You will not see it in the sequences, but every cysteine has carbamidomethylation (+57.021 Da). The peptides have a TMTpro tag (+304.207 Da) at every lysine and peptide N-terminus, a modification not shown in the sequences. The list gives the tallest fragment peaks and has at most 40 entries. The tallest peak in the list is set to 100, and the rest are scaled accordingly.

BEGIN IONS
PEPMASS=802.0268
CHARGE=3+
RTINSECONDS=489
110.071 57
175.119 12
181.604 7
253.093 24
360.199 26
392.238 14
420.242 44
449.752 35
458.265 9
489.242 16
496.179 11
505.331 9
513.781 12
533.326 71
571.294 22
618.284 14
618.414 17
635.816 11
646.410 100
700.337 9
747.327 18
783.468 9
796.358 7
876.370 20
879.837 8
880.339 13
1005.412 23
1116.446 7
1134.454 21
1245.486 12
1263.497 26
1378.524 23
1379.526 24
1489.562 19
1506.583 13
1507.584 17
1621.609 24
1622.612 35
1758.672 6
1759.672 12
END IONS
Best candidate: DLIHDQDEEEEEEEGQR (99%)
Modifications: only the fixed ones
Elemental formula: C91[13C]7H151N25[15N]2O43
Mass error: -2.0 ppm
Source protein: NSFL1 cofactor p47 (Nsfl1c, Q9CZ44)
Location: 77-93
Measured neutral mass: 2403.059 Da
Identified fragments: 175.119 y_1+; 360.199 y_3+; 489.242 y_4+; 618.284 y_5+; 747.327 y_6+; 876.370 y_7+; 1005.412 y_8+; 1134.454 y_9+; 1263.497 y_10+; 1378.524 y_11+; 1506.583 y_12+; 1621.609 y_13+; 1758.672 y_14+; 879.837 y_14++; 420.242 b_1+; 533.326 b_2+; 646.410 b_3+; 783.468 b_4+; 392.238 b_4++; 449.752 b_5++; 513.781 b_6++; 571.294 b_7++; 635.816 b_8++; 700.337 b_9++; 1116.446 y_9-H2O+; 1245.486 y_10-H2O+; 1489.562 y_12-NH3+; 505.331 a_2+; 618.414 a_3+; 796.358 precursor-NH3+++; 253.093 int HD; 496.179 int HDQD; 110.071 Imm-H; 880.339 y_14++ isotope; 1379.526 y_11+ isotope; 1507.584 y_12+ isotope; 1622.612 y_13+ isotope; 1759.672 y_14+ isotope

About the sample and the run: The sample material stems from Mus musculus. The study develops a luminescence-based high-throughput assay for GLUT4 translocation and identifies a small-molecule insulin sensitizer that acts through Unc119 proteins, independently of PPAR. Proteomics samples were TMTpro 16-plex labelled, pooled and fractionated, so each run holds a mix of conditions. Recorded for this sample: multiplex: pooled TMTpro-16plex channels of mixed experimental conditions. Cleavage enzyme: trypsin. The spectra come from Orbitrap Eclipse, and fragmentation was by HCD.